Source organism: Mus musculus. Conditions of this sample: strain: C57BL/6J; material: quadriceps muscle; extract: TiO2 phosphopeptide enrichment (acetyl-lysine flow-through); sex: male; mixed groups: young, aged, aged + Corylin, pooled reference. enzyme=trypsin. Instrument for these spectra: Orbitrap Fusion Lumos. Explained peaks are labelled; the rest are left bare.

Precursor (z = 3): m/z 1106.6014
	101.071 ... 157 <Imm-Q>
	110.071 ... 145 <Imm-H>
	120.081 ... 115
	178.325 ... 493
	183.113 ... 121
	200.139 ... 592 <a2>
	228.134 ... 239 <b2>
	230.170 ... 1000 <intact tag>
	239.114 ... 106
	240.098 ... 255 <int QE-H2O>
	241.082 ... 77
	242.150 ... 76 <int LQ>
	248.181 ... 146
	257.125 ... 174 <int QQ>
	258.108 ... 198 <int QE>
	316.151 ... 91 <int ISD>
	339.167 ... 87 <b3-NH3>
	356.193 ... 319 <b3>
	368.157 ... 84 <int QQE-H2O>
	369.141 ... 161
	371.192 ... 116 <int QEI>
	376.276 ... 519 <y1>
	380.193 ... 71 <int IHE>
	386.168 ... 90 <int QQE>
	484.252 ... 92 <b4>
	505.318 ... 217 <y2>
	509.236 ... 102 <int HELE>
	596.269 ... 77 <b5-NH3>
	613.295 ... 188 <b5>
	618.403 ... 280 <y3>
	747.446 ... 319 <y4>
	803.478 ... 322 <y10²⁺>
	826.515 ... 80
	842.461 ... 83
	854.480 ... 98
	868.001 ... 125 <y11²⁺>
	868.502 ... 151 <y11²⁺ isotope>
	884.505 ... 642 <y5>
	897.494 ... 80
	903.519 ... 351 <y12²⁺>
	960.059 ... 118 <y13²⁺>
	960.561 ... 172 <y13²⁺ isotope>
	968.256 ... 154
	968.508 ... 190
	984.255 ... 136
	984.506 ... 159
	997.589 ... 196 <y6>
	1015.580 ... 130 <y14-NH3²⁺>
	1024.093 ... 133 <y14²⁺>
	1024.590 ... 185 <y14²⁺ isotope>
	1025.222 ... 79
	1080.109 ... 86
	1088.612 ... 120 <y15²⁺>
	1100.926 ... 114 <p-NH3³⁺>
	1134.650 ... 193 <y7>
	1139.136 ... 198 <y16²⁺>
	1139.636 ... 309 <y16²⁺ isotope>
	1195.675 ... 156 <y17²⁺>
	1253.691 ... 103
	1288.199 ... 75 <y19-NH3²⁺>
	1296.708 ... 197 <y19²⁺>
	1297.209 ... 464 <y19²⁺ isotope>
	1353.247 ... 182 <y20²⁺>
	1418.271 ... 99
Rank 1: NLQQEISDLTEQIAEGGK[TMT6plex]HIHELEK[TMT6plex], probability 99%
Mass error: +4.7 ppm; Cleavages seen: 20 of 24; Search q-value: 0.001; Neutral mass: 3316.782 Da